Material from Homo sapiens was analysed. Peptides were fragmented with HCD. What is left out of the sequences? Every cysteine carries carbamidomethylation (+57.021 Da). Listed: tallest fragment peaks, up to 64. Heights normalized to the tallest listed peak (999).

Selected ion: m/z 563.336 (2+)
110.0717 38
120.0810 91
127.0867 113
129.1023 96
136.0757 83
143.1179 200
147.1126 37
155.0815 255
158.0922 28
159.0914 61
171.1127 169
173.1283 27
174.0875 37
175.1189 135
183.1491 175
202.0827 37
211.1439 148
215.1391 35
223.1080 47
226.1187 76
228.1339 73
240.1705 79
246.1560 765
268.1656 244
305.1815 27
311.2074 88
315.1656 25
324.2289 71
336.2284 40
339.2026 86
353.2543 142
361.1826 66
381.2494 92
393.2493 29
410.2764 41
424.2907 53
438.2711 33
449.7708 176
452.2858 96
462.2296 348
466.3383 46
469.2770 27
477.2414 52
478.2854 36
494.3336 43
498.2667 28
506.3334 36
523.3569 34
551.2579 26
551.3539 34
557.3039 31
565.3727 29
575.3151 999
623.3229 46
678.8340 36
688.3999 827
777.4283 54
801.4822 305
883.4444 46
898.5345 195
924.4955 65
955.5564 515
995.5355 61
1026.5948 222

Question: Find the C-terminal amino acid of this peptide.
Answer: Arginine, i.e. R.

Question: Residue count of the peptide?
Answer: The peptide has 11 residues.

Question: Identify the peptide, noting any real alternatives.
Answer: VAGPLLLTDAR (prob. 99%)

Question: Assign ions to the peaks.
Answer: internal GP-CO at 127.0867 | a2 at 143.1179 | internal GP at 155.0815 | y1-NH3 at 158.0922 | b2 at 171.1127 | y1 at 175.1189 | internal PL-CO at 183.1491 | internal PL at 211.1439 | internal LT at 215.1391 | internal AGP at 226.1187 | b3 at 228.1339 | y2 at 246.1560 | internal GPL at 268.1656 | internal PLL at 324.2289 | internal AGPL at 339.2026 | y3 at 361.1826 | internal GPLL at 381.2494 | a5 at 410.2764 | b5 at 438.2711 | y8²⁺ at 449.7708 | y4 at 462.2296 | y9-H2O²⁺ at 469.2770 | y9²⁺ at 478.2854 | a6 at 523.3569 | b6 at 551.3539 | y5-H2O at 557.3039 | y5 at 575.3151 | y6 at 688.3999 | y7 at 801.4822 | y8 at 898.5345 | y9 at 955.5564 | y10 at 1026.5948

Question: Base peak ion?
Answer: m/z 575.3151 is assigned as y5, that is, the last 5 residues (LTDAR), charge 1+.

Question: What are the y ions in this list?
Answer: y1, y2, y3, y4, y5, y6, y7, y8, y9 and y10.

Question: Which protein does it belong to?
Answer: Peroxisomal leader peptide-processing protease (TYSND1, Q2T9J0), residues 246 to 256.

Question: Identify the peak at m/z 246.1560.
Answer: The m/z 246.1560 peak is y2, meaning the last 2 residues (AR), charge 1+.